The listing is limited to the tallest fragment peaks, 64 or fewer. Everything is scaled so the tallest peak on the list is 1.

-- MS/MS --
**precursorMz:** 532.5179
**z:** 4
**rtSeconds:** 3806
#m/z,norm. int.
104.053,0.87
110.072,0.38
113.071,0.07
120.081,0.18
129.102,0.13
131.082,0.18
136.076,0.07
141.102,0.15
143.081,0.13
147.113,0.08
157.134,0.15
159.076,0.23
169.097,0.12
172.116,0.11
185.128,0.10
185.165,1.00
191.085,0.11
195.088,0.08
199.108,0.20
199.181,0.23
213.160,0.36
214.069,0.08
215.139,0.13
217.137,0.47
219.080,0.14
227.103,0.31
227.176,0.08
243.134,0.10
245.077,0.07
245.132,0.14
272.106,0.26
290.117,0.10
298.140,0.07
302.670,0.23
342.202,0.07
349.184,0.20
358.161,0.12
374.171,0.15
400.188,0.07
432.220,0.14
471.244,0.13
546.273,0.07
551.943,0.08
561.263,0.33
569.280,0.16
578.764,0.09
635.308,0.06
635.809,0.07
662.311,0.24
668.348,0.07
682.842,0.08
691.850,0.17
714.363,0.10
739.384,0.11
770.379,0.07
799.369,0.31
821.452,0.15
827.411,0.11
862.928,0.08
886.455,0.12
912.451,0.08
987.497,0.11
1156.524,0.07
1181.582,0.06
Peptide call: ASMIAPEFVGHTFAVHNGNK 99%
Mods: none; Formula: C95H143N27O27S; Theoretical neutral mass: 2126.0367 Da; Precursor mass error: +2.7 ppm; Intensity explained: 35%; Backbone bonds with an ion: 14 of 19; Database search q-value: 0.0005; Precursor neutral mass: 2126.042 Da
Identified fragments:
147.113 y1 +K
131.082 y2++ +N
432.220 y4 +NG
569.280 y5 +H
668.348 y6 +V
739.384 y7 +A
886.455 y8 +F
987.497 y9 +T
1181.582 y11 +GH
714.363 y13++ +FV
827.411 y15++ +PE
551.943 y15+++
862.928 y16++ +A
159.076 b2 +AS
290.117 b3 +M
129.102 y1-H2O
272.106 b3-H2O
298.140 int. APE
374.171 int. PEF
104.053 immonium M
110.072 immonium H
120.081 immonium F

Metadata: Sample conditions: organism: mouse gut metagenome; material: faeces. Digestion protease: trypsin. Precursors were fragmented using HCD; instrument: Q Exactive HF.